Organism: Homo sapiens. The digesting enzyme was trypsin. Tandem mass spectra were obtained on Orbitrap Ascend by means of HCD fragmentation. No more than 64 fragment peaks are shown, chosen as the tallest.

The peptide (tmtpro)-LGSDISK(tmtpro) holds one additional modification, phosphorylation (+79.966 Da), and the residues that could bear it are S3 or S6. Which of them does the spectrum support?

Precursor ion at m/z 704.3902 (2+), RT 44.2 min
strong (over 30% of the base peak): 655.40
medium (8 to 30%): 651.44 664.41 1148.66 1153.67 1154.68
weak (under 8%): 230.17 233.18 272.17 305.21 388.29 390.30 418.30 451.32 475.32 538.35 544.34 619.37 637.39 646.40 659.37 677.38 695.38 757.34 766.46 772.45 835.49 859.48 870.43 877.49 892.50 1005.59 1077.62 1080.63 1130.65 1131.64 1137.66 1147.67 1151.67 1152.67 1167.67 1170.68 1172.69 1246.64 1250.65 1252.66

Looking at y2+ at 538.35, y3+ at 651.44 and y4+ at 766.46, the match is with S3, not with S6. Site = S3; peptide = (tmtpro)-LGS(ph)DISK(tmtpro).

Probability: 99%
Peaks accounted for: y1+ = 451.32, y2+ = 538.35, y3+ = 651.44, y4+ = 766.46, b1+ = 418.30, b2+ = 475.32, b4+ = 757.34, b5+ = 870.43, y5-H3PO4+ = 835.49, y6-H3PO4+ = 892.50, b3-H3PO4+ = 544.34, b4-H3PO4+ = 659.37, b5-H3PO4+ = 772.45, b6-H3PO4+ = 859.48, a1+ = 390.30, prec-H3PO4++ = 655.40, prec-H2O++ = 695.38, whole tag = 305.21